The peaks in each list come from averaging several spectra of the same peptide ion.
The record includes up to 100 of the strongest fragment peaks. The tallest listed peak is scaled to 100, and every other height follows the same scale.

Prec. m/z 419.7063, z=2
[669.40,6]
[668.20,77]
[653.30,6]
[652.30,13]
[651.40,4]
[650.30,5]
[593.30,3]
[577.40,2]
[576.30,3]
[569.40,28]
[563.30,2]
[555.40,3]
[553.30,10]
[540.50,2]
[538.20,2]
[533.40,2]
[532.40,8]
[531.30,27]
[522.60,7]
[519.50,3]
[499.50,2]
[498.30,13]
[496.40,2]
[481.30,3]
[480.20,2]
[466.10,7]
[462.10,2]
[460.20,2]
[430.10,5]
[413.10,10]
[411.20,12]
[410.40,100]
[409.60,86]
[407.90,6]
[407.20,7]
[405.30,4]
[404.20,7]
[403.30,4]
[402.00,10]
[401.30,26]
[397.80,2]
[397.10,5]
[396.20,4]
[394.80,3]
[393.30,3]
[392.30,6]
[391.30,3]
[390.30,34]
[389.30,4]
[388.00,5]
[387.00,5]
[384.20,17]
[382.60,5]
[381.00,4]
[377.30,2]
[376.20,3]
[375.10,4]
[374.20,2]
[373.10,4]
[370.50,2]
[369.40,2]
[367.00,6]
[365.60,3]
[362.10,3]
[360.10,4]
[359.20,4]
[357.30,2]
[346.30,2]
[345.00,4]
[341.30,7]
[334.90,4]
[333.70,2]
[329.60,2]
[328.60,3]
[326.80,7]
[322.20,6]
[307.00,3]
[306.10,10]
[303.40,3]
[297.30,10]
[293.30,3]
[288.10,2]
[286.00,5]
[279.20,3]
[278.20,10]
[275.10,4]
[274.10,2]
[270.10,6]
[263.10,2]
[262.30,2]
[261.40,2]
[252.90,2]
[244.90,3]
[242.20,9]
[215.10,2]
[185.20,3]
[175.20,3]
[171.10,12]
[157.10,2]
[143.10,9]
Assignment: AVDSGFSR
Certainty: 99%
Modified residues: none | Elemental formula: C35H55N11O13 | Monoisotopic mass: 837.3981 Da | Intensity explained: 29% | Bonds covered: 6 of 7 | Protein: Uncharacterized serine-rich protein C2F12.03c (SPBC2F12.03c, O14338) | Residues: 805-812 | Taxon: Schizosaccharomyces pombe | Order not shown by the fragments: F6-S7
Peak labels:
ion	m/z
y1	175.20
y5	553.30
y6	668.20
y7^2	384.20
b2	171.10
b4	373.10
b5	430.10
a2	143.10
parent-H2O^2	410.40

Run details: Sample organism: Schizosaccharomyces pombe. The experiment used CID for fragmentation. Expect fragment mass errors of up to 0.5 m/z.